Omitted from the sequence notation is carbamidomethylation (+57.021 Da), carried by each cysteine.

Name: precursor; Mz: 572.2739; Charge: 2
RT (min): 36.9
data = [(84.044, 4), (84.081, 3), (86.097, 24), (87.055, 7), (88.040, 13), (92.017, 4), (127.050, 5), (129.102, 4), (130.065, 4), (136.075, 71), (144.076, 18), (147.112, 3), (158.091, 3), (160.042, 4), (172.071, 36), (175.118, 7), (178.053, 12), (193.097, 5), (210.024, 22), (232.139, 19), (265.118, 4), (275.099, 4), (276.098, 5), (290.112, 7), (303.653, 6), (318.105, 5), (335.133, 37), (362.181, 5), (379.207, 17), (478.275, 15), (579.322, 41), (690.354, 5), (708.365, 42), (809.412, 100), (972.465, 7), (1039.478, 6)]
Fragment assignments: [(175.118, "y1 +R"), (232.139, "y2 +G"), (379.207, "y3 +F"), (478.275, "y4 +V"), (579.322, "y5 +T"), (708.365, "y6 +E"), (809.412, "y7 +T"), (972.465, "y8 +Y"), (172.071, "b2 +NG"), (335.133, "b3 +Y"), (158.091, "y1-NH3"), (362.181, "y3-NH3"), (690.354, "y6-H2O"), (318.105, "b3-NH3"), (87.055, "a1"), (144.076, "a2"), (265.118, "int. YT"), (84.044, "imm E-H2O"), (136.075, "imm Y")]
Rank 1: NGYTETVFGR, near certain, 99%
Mods: none; Mass error: -2.1 ppm; Bond coverage: 8 of 9; From protein: DNA polymerase I (polA, A0A9R0P256); Residues: 796-805; Measured neutral mass: 1142.533 Da; Stretches of unproven order: N1-G2

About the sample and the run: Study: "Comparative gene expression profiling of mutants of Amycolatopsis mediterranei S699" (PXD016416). Sample: Amycolatopsis mediterranei S699. Recorded for this sample: material: cells. The digesting enzyme was trypsin. The instrument was Q Exactive.